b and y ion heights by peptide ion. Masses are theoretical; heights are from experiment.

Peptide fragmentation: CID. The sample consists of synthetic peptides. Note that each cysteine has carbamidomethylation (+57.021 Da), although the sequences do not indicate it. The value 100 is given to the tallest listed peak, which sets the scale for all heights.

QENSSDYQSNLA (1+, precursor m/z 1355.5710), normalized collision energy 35
404.214[6] = y4+
459.183[2] = b4+
532.273[27] = y5+
546.215[6] = b5+
661.242[19] = b6+
695.336[43] = y6+
810.363[17] = y7+
824.306[11] = b7+
897.395[5] = y8+
952.364[36] = b8+
984.427[9] = y9+
1039.396[10] = b9+
1098.470[20] = y10+
1153.439[42] = b10+
1227.512[2] = y11+
1266.523[100] = b11+

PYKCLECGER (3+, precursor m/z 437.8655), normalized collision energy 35
175.119[12] = y1+
181.095[1] = y3++
195.113[1] = b3++
261.110[19] = y4++
261.123[19] = b2+
275.128[3] = b4++
304.162[4] = y2+
325.632[2] = y5++
331.670[10] = b5++
361.183[36] = y3+
382.174[37] = y6++
389.218[4] = b3+
396.191[17] = b6++
462.189[9] = y7++
476.207[5] = b7++
521.214[82] = y4+
526.237[100] = y8++
549.249[3] = b4+
569.239[10] = b9++
607.768[85] = y9++
650.256[20] = y5+
662.333[4] = b5+
763.340[5] = y6+
791.376[4] = b6+
923.371[17] = y7+
1008.428[1] = b8+

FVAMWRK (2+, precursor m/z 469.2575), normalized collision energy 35
147.113[1] = y1+
247.144[23] = b2+
303.214[2] = y2+
310.671[1] = y4++
318.181[10] = b3+
346.189[33] = y5++
395.723[11] = y6++
396.205[11] = b6++
449.222[1] = b4+
489.293[15] = y3+
620.334[19] = y4+
635.301[1] = b5+
691.371[100] = y5+
790.439[2] = y6+
791.402[6] = b6+